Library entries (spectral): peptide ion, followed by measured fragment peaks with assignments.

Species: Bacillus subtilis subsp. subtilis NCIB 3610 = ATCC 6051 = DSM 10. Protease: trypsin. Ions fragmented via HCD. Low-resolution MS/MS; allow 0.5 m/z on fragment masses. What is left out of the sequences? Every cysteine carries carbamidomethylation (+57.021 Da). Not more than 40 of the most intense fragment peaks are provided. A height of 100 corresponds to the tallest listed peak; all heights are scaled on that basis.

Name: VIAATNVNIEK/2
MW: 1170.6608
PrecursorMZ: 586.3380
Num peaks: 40
213.1 66 b2
225.2 12
239.1 21
240.2 17
241.1 12
276.2 13 y2
284.2 27 b3
315.3 15
323.0 10
341.1 13
342.1 12
374.1 13
391.1 32
395.3 13
434.5 13
464.7 12
477.2 19
487.2 10
500.2 12
501.1 11
503.2 33 y4
528.0 13
544.2 47
545.3 51
554.1 11
558.4 11
568.1 22
569.2 22
577.4 31 precursor-H2O++
602.2 12 y5
643.3 25
644.3 32
731.3 12
817.3 23 y7
868.6 11
888.5 28 y8
932.4 12
933.4 28
959.4 100 y9
960.4 52 y9 isotope
Estimated probability: 99%

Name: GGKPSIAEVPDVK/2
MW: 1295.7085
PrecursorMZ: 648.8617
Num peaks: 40
201.1 13
213.0 14
225.1 18 b3-H2O
228.1 8 y2-H2O
229.1 8
243.1 16 b3
244.0 10
246.2 80 y2
247.1 12
280.1 14
298.2 19
312.1 18 a4
340.1 9 b4
369.2 14
401.1 8
407.1 10
458.2 100 y4
459.2 23 y4 isotope
470.2 8 y9-H2O++
480.2 12
498.2 35
528.0 15 y10++
540.3 13 b6
557.3 23 y5
569.2 11
579.1 11
597.3 23
598.3 7
611.2 7 b7
631.2 17
686.3 9 y6
740.3 7
757.3 24 y7
809.3 10
839.4 13 b9
870.5 11 y8
957.5 15 y9
1051.4 12 b11
1054.5 68 y10
1055.6 37 y10 isotope
Estimated probability: 99%